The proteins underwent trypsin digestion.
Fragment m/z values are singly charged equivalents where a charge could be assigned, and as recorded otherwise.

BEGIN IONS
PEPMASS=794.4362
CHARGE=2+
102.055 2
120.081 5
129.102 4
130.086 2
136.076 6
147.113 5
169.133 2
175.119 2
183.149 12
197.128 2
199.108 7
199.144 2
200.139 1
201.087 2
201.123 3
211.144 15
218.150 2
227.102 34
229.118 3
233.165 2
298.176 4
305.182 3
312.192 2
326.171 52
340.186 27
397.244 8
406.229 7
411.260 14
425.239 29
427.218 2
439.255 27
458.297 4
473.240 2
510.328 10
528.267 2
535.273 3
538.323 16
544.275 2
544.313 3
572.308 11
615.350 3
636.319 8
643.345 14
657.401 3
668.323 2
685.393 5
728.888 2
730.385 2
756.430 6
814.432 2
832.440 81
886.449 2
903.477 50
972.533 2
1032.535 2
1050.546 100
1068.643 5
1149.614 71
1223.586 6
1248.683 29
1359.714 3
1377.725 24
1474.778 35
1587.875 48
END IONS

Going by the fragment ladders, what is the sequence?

A precursor at m/z 794.4362 with charge 2+ means a neutral mass of 1586.858 Da.

For the y series, read from the C-terminus and start from water plus a proton (19.018):
y1 147.113: +128.095 = K
y2 218.150: +71.037 = A
y3 305.182: +87.032 = S
y4 406.229: +101.047 = T
y5 535.273: +129.044 = E
y6 636.319: +101.046 = T
y8 832.440: +196.121 = a gap consistent with P + V
y9 903.477: +71.037 = A
y10 1050.546: +147.069 = F
y11 1149.614: +99.068 = V
y12 1248.683: +99.069 = V
y13 1377.725: +129.042 = E
y14 1474.778: +97.053 = P
What remains between the final y ion and the whole peptide (MH+)? 113.09 = L/I

b series, read from the N-terminus, starting from a proton (1.007):
b2 211.144: +210.137 = a gap consistent with L/I + P
b3 340.186: +129.042 = E
b4 439.255: +99.069 = V
b5 538.323: +99.068 = V
b6 685.393: +147.070 = F
b7 756.430: +71.037 = A

From these steps alone: LPEVVFA(196.121 Da)TETSAK. Mass does not tell L from I, so L stands for either.

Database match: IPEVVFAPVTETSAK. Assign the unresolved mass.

- PV: calculated 196.121, observed 196.121
Its calculated mass is 1586.856 Da, and the precursor gives 1586.858.

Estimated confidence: 99%
Explained peaks:
m/z 102.055: immonium E
m/z 120.081: immonium F
m/z 129.102: y1-H2O+
m/z 130.086: y1-NH3+
m/z 147.113: y1+
m/z 169.133: internal-PV-CO
m/z 183.149: a2+
m/z 197.128: internal-PV
m/z 199.108: internal-PE-CO
m/z 199.144: internal-VV
m/z 200.139: y2-H2O+
m/z 201.123: y2-NH3+
m/z 211.144: b2+
m/z 218.150: y2+
m/z 227.102: internal-PE
m/z 229.118: internal-EV
m/z 298.176: internal-PVT
m/z 305.182: y3+
m/z 312.192: a3+
m/z 326.171: internal-PEV
m/z 340.186: b3+
m/z 406.229: y4+
m/z 411.260: a4+
m/z 425.239: internal-PEVV
m/z 427.218: internal-PVTE
m/z 439.255: b4+
m/z 510.328: a5+
m/z 528.267: internal-PVTET
m/z 535.273: y5+
m/z 538.323: b5+
m/z 572.308: internal-PEVVF
m/z 636.319: y6+
m/z 643.345: internal-PEVVFA
m/z 657.401: a6+
m/z 685.393: b6+
m/z 728.888: y14-H2O++
m/z 756.430: b7+
m/z 814.432: y8-H2O+
m/z 832.440: y8+
m/z 886.449: y9-NH3+
m/z 903.477: y9+
m/z 1032.535: y10-H2O+
m/z 1050.546: y10+
m/z 1149.614: y11+
m/z 1248.683: y12+
m/z 1359.714: y13-H2O+
m/z 1377.725: y13+
m/z 1474.778: y14+